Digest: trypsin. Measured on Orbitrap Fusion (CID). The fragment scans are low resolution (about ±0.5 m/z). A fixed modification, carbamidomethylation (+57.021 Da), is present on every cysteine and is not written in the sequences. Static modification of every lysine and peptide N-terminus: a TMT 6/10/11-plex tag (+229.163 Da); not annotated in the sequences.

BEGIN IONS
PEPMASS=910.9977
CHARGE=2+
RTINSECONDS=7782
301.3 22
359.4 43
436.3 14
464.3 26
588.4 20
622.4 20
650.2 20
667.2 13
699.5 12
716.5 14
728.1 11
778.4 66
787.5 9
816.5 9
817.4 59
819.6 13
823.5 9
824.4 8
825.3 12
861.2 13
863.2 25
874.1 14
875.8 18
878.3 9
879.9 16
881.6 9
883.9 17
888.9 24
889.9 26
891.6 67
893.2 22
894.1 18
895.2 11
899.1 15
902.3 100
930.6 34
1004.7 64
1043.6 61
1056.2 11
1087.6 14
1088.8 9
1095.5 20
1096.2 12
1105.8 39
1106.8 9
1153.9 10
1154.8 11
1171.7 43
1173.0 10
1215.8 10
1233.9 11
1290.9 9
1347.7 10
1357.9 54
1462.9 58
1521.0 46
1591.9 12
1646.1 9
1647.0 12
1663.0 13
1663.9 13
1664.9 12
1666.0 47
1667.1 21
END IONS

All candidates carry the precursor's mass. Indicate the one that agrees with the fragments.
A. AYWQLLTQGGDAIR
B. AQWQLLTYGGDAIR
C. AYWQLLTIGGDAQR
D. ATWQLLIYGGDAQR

Best fit: A
Count the b and y ions that match: 21 for A, 9 for B, 15 for C and 7 for D.

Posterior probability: 99%
Peak assignments: p-H2O++ 902.3 | b5 891.6 | b4 778.4 | b6 1004.7 | y10 1043.6 | y8 817.4 | b11 1462.9 | y12 1357.9 | y13 1521.0 | y11 1171.7 | y3 359.4 | b7 1105.8 | y9 930.6 | b2 464.3 | b1 301.3 | a3 622.4 | y6 588.4 | a2 436.3 | y7 716.5 | b7-H2O 1087.6 | b13 1647.0 | b8 1233.9 | b8-H2O 1215.8 | b10 1347.7 | b9 1290.9 | b7 M+1 1106.8